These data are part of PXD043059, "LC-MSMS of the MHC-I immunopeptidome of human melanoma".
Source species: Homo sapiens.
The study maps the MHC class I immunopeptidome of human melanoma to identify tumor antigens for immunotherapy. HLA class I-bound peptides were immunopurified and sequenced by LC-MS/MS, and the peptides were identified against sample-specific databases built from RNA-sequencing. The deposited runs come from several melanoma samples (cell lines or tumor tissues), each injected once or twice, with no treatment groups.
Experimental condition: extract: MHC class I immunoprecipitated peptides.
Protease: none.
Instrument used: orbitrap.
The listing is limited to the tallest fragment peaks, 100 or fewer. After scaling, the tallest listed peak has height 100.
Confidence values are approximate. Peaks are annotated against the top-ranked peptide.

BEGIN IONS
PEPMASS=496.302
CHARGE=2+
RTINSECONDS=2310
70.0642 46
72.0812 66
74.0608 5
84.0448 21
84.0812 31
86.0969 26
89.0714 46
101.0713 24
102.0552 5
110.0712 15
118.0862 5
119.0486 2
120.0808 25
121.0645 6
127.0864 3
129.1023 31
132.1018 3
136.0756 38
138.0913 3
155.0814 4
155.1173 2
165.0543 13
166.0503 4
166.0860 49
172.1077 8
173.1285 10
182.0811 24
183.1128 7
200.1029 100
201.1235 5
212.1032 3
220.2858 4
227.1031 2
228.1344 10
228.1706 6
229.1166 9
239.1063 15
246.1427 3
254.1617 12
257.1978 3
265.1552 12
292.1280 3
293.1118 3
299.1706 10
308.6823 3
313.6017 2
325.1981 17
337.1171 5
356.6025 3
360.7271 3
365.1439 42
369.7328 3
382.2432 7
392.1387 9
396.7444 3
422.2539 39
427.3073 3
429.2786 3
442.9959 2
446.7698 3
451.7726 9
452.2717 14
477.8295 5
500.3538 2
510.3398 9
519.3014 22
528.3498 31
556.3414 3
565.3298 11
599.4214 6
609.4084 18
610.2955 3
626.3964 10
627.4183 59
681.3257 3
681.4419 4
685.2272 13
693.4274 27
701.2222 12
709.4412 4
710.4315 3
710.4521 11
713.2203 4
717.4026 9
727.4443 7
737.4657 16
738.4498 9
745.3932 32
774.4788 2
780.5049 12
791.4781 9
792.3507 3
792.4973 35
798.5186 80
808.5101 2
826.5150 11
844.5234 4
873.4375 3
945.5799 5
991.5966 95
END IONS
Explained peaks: {"y1": 166.0860, "y2": 265.1552, "y5": 565.3298, "y6": 693.4274, "y7": 792.4973, "b2": 200.1029, "b3": 299.1706, "b6": 626.3964, "b7": 727.4443, "b8": 826.5150, "y7-H2O": 774.4788, "y8-H2O^2": 451.7726, "y8-NH3^2": 452.2717, "b7-H2O": 709.4412, "b8-H2O": 808.5101, "a2": 172.1077, "a8": 798.5186, "precursor": 991.5966, "internal KKAT": 429.2786, "immonium V": 72.0812, "immonium T": 74.0608, "immonium Q-NH3": 84.0448, "immonium K-NH3": 84.0812, "immonium Q": 101.0713, "immonium F": 120.0808}
Best match: AQVKKATVF (confident)
Modifications: none
Molecular formula: C46H78N12O12
Calculated mass: 990.5862 Da
Cleavages seen: 6 of 8
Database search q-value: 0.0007
Protein's organism: Homo sapiens
Observed mass: 990.589 Da